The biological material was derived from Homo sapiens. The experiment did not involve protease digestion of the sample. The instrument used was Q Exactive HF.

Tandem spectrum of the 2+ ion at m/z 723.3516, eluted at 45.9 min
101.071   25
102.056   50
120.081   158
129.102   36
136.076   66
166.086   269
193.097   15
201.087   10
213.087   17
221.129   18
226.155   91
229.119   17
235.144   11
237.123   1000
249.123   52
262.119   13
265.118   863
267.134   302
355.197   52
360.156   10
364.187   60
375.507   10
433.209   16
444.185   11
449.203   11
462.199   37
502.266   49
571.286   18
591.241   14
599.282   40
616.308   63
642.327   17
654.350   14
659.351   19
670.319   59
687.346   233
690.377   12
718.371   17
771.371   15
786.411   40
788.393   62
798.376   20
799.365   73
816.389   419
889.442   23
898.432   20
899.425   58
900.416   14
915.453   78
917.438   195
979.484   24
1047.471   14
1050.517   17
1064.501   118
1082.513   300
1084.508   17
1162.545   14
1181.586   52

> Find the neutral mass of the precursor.
1444.689 Da. Working: subtract the proton mass 1.00728 from the m/z, then multiply by 2.

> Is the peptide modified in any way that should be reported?
Nope.

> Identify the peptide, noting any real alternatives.
TYVPKEFNAETF
Est. probability: 0.99

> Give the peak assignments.
imm(E) (102.056); imm(F) (120.081); imm(Y) (136.076); y1 (166.086); internal-AE (201.087); internal-PK (226.155); a2 (237.123); y2-H2O (249.123); internal-FN (262.119); b2 (265.118); y2 (267.134); internal-PKE (355.197); b3 (364.187); y4-H2O (449.203); internal-EFNA (462.199); internal-PKEF (502.266); internal-PKEFN (616.308); internal-PKEFNA (687.346); a6 (690.377); b6 (718.371); b8 (979.484); b9 (1050.517); y9-H2O (1064.501); y9 (1082.513); b10-NH3 (1162.545); y10 (1181.586)

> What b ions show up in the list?
b2, b3, b6, b8 and b9.